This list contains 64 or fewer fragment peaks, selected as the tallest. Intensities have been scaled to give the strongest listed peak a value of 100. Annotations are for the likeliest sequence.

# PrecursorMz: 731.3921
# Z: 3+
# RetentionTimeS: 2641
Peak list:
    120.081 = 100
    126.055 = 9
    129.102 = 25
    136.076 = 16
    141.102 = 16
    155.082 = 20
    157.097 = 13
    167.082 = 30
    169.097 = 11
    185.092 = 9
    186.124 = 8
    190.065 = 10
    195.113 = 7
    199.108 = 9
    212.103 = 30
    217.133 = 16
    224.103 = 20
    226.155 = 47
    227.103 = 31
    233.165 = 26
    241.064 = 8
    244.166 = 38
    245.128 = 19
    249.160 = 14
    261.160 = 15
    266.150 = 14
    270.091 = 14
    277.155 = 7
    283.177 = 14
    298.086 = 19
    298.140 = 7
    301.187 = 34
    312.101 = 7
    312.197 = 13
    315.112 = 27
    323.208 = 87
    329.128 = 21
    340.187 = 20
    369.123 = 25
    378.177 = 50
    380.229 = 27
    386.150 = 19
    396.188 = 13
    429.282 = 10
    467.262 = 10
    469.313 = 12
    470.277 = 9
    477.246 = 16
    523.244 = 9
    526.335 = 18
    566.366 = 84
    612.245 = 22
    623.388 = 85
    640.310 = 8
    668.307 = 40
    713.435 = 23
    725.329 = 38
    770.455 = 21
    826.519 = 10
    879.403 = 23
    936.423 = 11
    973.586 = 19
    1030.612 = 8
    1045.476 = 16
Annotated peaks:
y(2) 244.166
y(4) 469.313
y(5) 566.366
y(6) 713.435
y(7) 826.519
y(8) 973.586
b(2) 315.112
b(3) 386.150
b(5) 612.245
b(6) 725.329
b(8) 879.403
b(9) 936.423
y(1)-18 129.102
y(2)-18 226.155
a(1) 190.065
PGG internal 212.103
PAP internal 266.150
APE internal 298.140
PPK internal 323.208
PEL internal 340.187
PGGPS internal 396.188
FPPK internal 470.277
immonium F 120.081
Candidate sequences:
* (cam)-C(cam)PAPELPGGPSVFIFPPKPK (toss-up)

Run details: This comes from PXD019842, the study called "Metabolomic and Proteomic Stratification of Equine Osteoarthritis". The sample is from Equus caballus. Sample conditions: material: synovial fluid; extract: native (no depletion). Peptides were produced with trypsin as the protease. MS/MS acquired on Q Exactive.